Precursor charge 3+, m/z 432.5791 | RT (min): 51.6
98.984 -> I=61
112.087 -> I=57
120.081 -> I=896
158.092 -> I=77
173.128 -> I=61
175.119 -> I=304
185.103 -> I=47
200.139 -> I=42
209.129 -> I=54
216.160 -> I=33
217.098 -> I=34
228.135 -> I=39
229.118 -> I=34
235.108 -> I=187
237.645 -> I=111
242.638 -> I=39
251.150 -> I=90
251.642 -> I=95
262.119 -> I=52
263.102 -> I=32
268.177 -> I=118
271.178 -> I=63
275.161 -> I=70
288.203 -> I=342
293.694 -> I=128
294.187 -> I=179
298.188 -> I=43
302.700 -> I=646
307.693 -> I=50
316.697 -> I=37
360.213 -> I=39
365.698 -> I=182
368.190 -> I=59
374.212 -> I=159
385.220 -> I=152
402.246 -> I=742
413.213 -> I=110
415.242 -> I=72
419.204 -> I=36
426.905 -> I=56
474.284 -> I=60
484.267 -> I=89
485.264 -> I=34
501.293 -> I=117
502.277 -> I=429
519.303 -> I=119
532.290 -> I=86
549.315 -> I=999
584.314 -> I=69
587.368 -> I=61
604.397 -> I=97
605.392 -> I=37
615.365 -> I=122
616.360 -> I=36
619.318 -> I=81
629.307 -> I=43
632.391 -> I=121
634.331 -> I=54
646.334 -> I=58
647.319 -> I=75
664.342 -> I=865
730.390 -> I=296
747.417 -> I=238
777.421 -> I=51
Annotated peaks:
mz,ion
175.119,y1
288.203,y2
402.246,y3
549.315,y4
275.161,y4(2+)
664.342,y5
777.421,y6
584.314,y9(2+)
519.303,b4
632.391,b5
316.697,b5(2+)
747.417,b6
374.212,b6(2+)
158.092,y1-NH3
271.178,y2-NH3
385.220,y3-NH3
532.290,y4-NH3
646.334,y5-H2O
647.319,y5-NH3
268.177,b2-NH3
415.242,b3-NH3
501.293,b4-H2O
502.277,b4-NH3
251.150,b4-H2O(2+)
251.642,b4-NH3(2+)
615.365,b5-NH3
307.693,b5-H2O(2+)
730.390,b6-NH3
365.698,b6-NH3(2+)
604.397,a5
426.905,precursor-NH3(3+)
200.139,int. NL-CO
217.098,int. FS-H2O
228.135,int. NL
229.118,int. LD
235.108,int. FS
262.119,int. FN
263.102,int. DF
112.087,R-NH3 immonium
120.081,F immonium
Likeliest peptide: KRFSLDFNLR
Probability correct: 99%
Modified residues: none; Formula: C59H94N18O15; Share of listed intensity explained: 78%; Bond coverage: 7 of 9; Measured neutral mass: 1294.715 Da

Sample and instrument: This sample is of Homo sapiens origin. Conditions of this sample: strain: U2OS; treatment: untreated; time: 0 h; extract: His10-SUMO-2 conjugate purification (denaturing). Fragmentation method: HCD.